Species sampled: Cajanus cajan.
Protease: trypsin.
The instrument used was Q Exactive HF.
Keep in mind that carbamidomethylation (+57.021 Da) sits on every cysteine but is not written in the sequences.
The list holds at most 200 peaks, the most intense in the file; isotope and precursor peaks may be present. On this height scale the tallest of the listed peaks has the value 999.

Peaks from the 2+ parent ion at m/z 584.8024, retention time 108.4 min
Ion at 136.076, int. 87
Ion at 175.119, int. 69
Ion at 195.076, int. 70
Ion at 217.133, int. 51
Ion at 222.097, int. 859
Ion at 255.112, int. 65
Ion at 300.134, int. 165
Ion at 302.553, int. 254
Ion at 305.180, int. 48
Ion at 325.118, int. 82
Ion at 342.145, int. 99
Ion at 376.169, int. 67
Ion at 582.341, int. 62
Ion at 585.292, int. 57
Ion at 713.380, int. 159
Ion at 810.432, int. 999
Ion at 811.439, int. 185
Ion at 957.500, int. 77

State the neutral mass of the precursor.
1167.590 Da, obtained as 2 × (m/z − 1.00728).

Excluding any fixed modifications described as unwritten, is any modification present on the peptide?
No, there is none to report.

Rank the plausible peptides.
NPFPMFFLR
Confidence: secure

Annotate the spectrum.
y(1) = 175.119, b(2)-NH3 = 195.076, b(3)-NH3 = 342.145, internal FPM = 376.169, y(4) = 582.341, y(5) = 713.380, y(6) = 810.432, y(6) 13C = 811.439, y(7) = 957.500

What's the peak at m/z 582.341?
m/z 582.341, ion y(4), the last 4 residues (FFLR), charge 1+.